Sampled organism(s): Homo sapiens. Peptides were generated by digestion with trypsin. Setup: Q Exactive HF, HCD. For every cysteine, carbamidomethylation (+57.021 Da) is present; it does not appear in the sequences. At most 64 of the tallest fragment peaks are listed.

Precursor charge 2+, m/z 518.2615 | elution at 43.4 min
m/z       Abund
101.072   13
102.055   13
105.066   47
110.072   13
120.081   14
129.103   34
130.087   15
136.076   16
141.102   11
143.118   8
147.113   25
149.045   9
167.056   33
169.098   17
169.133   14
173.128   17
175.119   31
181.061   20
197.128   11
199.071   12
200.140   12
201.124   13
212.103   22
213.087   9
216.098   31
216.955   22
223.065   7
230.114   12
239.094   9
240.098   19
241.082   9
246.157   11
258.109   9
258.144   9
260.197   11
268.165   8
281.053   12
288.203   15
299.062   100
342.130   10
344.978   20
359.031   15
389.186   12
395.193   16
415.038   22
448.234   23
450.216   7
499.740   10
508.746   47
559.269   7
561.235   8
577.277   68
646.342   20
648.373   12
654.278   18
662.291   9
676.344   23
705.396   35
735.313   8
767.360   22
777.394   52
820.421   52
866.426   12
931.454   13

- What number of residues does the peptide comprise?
  9 residues.

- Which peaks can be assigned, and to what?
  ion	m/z
y(7)	820.42
y(6)	705.40
y(1)-H2O	129.10
b(2)	216.10
y(1)	147.11
immonium Y	136.08
y(1)-NH3	130.09
y(8)-NH3	931.45
immonium Q	101.07
y(5)	648.37
b(2)-NH3	199.07
y(2)	260.20

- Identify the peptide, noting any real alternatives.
  SQDGPYQIK
Posterior probability: 0.99
Likely interfering peptide: QETVECLR/2 at m/z 517.75, with y(1) 175.12, b(2) 258.11, y(2) 288.20, y(3) 448.23, y(4) 577.28, y(5) 676.34, y(6) 777.39